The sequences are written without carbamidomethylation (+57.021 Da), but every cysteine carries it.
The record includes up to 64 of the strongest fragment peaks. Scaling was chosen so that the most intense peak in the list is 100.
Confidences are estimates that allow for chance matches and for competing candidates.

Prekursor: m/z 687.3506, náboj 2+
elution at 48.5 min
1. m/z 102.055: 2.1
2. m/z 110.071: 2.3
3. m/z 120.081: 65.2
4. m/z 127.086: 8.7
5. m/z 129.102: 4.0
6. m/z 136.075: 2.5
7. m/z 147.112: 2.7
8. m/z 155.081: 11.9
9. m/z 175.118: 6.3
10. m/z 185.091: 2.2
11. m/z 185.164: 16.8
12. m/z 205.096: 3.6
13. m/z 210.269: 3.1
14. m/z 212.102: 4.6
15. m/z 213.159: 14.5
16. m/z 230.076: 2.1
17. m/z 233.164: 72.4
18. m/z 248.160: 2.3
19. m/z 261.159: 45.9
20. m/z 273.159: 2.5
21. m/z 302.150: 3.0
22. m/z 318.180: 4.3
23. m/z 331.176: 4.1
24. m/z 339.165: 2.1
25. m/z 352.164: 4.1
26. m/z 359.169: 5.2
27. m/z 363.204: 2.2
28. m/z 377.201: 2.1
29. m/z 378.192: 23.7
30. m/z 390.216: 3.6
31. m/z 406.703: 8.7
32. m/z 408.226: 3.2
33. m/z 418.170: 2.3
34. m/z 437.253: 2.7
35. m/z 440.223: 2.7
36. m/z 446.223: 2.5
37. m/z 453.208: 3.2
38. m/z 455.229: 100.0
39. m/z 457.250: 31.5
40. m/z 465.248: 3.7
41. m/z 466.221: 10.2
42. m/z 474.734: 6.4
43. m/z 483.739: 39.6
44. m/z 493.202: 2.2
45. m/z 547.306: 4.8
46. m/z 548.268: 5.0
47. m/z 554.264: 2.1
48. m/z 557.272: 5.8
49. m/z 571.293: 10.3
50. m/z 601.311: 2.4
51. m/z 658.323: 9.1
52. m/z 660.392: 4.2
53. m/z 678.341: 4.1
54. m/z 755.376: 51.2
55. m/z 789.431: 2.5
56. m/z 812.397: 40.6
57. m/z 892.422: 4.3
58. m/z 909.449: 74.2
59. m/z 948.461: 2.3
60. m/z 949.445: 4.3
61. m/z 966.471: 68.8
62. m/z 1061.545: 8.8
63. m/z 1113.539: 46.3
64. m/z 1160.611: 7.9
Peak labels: 120.081 (Imm-F), 127.086 (internal-GP-CO), 155.081 (internal-GP), 175.118 (y1), 185.091 (internal-PS), 205.096 (internal-FG), 212.102 (internal-NP), 233.164 (a2), 261.159 (b2), 302.150 (internal-FGP), 318.180 (internal-LFG), 339.165 (internal-PGPS), 359.169 (internal-FGPG), 378.192 (y7++), 390.216 (b3-H2O), 406.703 (y8++), 408.226 (b3), 437.253 (a4), 440.223 (y4-NH3), 446.223 (y9-H2O++), 453.208 (internal-PGPSN), 455.229 (y9++), 457.250 (y4), 465.248 (b4), 474.734 (y10-H2O++), 483.739 (y10++), 548.268 (y11-H2O++), 554.264 (y5-NH3), 557.272 (y11++), 571.293 (y5), 601.311 (b6-H2O), 658.323 (y6), 678.341 (precursor-H2O++), 755.376 (y7), 812.397 (y8), 892.422 (y9-NH3), 909.449 (y9), 948.461 (y10-H2O), 949.445 (y10-NH3), 966.471 (y10), 1113.539 (y11)
Candidate: FLFGPGPSNPNAR
Probability: 99%
Modifications: none; Chemical formula: C63H92N18O17; Calculated mass: 1372.6888 Da; Explained intensity: 88%; Bond coverage: 9 of 12; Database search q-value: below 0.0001; Protein: Alanine--glyoxylate aminotransferase (LOC116300507, A0A6P8I9I0); Residues: 28-40; Observed mass: 1372.687 Da

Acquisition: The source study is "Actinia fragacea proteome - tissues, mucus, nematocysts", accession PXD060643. The sample material stems from Actinia fragacea. Sample conditions: material: nematocysts; extract: SDT buffer protein extract, trypsin digest. The digestion used trypsin. Instrument of acquisition: Q Exactive HF.